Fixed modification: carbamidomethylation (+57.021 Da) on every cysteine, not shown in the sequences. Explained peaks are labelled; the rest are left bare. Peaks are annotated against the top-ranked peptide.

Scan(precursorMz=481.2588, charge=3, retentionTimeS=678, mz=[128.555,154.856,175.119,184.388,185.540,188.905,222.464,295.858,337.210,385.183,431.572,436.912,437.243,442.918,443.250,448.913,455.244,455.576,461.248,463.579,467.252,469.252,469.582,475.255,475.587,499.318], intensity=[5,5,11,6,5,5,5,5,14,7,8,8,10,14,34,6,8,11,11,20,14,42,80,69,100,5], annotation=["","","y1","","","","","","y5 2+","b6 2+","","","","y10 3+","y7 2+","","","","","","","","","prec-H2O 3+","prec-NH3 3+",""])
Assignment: DRREPDRDKVR
ID confidence: probable
Bonds covered: 4 of 10
Protein match: RNA-binding protein with serine-rich domain 1-A-like isoform X1 (LOC113498912, A0A7E5W2Y7)
Location: 94-104
Order taken from the database: R2-E4, P5-D6, R7-V10

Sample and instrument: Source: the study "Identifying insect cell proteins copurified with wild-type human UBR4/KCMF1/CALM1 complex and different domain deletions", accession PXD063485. The sample under study is from Trichoplusia ni. Sample conditions: strain: High Five cells; material: purified recombinant human UBR4/KCMF1/CALM1 complex with copurified insect proteins; extract: HisTrap affinity and size-exclusion purification. The digestion used Asp-N. MS/MS on Orbitrap Exploris 480, fragmentation by HCD.